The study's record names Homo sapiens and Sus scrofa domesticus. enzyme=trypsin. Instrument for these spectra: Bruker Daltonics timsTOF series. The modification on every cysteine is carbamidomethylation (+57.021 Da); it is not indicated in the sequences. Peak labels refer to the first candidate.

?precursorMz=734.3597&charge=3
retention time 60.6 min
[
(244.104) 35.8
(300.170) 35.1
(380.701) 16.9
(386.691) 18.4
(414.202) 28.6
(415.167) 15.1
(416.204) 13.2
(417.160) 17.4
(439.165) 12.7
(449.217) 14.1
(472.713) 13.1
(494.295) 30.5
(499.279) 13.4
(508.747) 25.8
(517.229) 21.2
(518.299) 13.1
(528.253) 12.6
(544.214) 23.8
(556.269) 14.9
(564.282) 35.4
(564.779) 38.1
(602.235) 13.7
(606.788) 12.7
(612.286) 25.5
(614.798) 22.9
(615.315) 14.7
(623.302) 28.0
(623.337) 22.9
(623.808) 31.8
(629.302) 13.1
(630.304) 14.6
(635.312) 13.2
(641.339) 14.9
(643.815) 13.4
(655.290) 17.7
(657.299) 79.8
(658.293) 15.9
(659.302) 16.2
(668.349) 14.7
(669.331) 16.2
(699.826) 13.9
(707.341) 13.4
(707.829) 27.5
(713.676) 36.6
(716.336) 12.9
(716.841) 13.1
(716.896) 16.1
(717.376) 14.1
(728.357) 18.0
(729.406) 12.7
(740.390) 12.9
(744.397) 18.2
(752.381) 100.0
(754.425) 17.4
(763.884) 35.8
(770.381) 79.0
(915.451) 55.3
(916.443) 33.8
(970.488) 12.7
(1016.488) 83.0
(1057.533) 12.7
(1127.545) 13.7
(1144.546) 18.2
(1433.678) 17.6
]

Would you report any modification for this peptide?
No, none to report.

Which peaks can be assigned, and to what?
752.381 y6 | 1016.488 y8 | 657.299 b6 | 770.381 b7 | 915.451 y7 | 244.104 b2 | 763.884 y12-H2O 2+ | 300.170 internal-IW | 623.808 y10 2+ isotope | 494.295 y4 | 623.302 y10 2+ | 707.829 y11-NH3 2+ | 508.747 y8 2+ | 544.214 b5 | 623.337 y5 | 1144.546 y9 | 728.357 parent-H2O 3+ | 449.217 y7-H2O 2+ | 707.341 y11-H2O 2+ | 629.302 a6 | 716.841 y11 2+ isotope | 716.336 y11 2+

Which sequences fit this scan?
{"GWGDQLIWTQTYEEALYK": "very strong"}

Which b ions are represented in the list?
b2, b5, b6 and b7.